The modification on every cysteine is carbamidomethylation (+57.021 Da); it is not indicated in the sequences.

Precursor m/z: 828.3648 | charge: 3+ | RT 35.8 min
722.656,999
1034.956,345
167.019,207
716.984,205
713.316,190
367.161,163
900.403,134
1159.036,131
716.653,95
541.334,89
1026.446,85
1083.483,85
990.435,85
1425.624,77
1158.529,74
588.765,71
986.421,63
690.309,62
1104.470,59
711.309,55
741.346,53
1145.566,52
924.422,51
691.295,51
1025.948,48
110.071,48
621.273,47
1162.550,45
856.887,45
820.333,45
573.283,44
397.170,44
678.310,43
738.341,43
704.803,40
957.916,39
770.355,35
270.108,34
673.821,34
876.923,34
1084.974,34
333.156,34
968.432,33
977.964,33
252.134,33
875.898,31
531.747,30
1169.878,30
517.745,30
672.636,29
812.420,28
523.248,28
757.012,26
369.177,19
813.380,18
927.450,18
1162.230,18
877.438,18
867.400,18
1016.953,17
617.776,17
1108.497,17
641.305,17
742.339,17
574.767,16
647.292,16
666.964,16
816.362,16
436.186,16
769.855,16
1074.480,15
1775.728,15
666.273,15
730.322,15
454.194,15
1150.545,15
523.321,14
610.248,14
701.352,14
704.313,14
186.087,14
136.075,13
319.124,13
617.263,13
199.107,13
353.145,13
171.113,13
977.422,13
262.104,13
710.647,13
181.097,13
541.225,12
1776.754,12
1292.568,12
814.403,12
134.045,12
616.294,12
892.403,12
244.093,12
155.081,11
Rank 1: Q[Deamidated]STPPGDSSSLPSHNGLEKEDGQD
Assignment confidence: 99%
Molecular formula: C100H155N29O45
Intensity explained: 57%
Species: Homo sapiens
Measured neutral mass: 2482.073 Da
Order taken from the database: Q1-T3, P12-S13, G16-L17, K19-D21
Annotation: 110.071 (imm(H)) | 134.045 (y1) | 244.093 (y2-H2O) | 252.134 (PPG internal) | 262.104 (y2) | 270.108 (PGD internal) | 319.124 (y3) | 367.161 (PPGD internal) | 397.170 (b4-H2O) | 454.194 (PPGDS internal) | 541.225 (PPGDSS internal) | 621.273 (y11²⁺) | 666.273 (b7-H2O) | 690.309 (b14²⁺) | 691.295 (y6) | 704.313 (y13-H2O²⁺) | 704.803 (y13-NH3²⁺) | 713.316 (y13²⁺) | 722.656 (y21³⁺) | 769.855 (y14²⁺) | 813.380 (y15²⁺) | 820.333 (y7) | 856.887 (y16²⁺) | 900.403 (y17²⁺) | 957.916 (y18²⁺) | 977.422 (y19-H2O²⁺) | 986.421 (y19²⁺) | 990.435 (y9) | 1016.953 (b20-NH3²⁺) | 1025.948 (y20-H2O²⁺) | 1026.446 (y20-NH3²⁺) | 1034.956 (y20²⁺) | 1074.480 (b21-NH3²⁺) | 1083.483 (y21²⁺) | 1104.470 (y10) | 1425.624 (y13)

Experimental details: This one is from Homo sapiens. The experiment used HCD for fragmentation.